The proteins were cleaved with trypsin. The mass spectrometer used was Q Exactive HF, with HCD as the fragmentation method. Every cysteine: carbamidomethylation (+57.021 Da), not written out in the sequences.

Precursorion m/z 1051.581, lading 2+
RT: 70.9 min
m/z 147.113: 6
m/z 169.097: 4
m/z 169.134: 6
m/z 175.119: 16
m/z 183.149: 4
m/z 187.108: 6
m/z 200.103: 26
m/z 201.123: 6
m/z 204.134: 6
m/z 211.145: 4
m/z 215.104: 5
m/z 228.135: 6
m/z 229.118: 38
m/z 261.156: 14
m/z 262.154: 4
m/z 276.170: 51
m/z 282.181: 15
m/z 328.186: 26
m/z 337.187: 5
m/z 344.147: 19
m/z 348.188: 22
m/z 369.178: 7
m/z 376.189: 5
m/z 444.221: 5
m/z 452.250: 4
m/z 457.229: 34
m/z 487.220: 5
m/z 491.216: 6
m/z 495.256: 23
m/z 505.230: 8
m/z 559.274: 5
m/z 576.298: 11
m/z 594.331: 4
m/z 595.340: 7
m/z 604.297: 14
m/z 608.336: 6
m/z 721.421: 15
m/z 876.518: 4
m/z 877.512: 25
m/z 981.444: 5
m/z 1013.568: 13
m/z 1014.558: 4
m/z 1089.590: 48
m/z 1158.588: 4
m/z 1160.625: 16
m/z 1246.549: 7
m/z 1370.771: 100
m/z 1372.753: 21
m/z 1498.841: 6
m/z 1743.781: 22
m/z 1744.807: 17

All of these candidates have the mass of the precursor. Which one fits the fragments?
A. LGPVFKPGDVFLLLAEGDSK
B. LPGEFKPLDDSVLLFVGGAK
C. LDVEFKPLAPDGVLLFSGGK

C; LDVEFKPLAPDGVLLFSGGK. The counts of b and y ions that match are 2 for A, 2 for B and 17 for C.

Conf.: 0.99
Annotation: 147.11: y1; 169.10: AP internal; 183.15: PL-CO internal; 187.11: y2-NH3; 201.12: a2; 204.13: y2; 211.15: PL internal; 215.10: DV internal; 229.12: b2; 261.16: y3; 276.17: FK internal; 282.18: PLA internal; 328.19: b3; 344.15: DVE internal; 348.19: y4; 369.18: PDGV internal; 376.19: VEF internal; 457.23: b4; 491.22: DVEF internal; 495.26: y5; 576.30: a5; 595.34: PDGVLL internal; 604.30: b5; 608.34: y6; 721.42: y7; 877.51: y9; 1013.57: b9; 1089.59: y11; 1160.63: y12; 1370.77: y14; 1498.84: y15